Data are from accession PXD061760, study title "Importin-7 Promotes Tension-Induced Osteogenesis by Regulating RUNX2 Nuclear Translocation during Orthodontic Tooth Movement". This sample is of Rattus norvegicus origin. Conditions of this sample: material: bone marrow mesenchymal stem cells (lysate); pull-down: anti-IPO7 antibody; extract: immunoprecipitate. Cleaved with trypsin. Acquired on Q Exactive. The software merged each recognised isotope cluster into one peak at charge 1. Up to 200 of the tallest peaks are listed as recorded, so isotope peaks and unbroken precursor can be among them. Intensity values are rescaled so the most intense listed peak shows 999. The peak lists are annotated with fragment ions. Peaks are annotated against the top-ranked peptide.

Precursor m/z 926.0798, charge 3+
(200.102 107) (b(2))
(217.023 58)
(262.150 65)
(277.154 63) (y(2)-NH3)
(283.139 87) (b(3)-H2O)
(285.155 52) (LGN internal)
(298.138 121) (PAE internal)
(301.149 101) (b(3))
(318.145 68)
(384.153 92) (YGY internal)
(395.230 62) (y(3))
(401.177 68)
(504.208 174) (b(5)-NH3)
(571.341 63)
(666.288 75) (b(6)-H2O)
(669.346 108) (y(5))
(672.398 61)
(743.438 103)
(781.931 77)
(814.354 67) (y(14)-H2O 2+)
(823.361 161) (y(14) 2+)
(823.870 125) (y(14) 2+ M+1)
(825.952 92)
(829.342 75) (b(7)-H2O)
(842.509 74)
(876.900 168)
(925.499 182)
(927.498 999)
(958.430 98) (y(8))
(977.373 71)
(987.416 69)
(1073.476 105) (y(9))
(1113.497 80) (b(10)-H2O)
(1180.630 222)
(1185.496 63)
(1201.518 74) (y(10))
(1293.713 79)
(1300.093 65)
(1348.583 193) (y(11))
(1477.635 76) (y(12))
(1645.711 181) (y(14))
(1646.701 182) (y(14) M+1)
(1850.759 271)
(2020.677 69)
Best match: QATYGYYLGNPAEFQDSSDHHTFK, probability 0.90
Modified residues: none
Molecular formula: C125H170N32O41
Precursor error: -0.9 ppm
Intensity explained: 45%
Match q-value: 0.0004
Protein match: Reticulocalbin-1 (Rcn1, D3ZUB0)
Protein positions: 136-159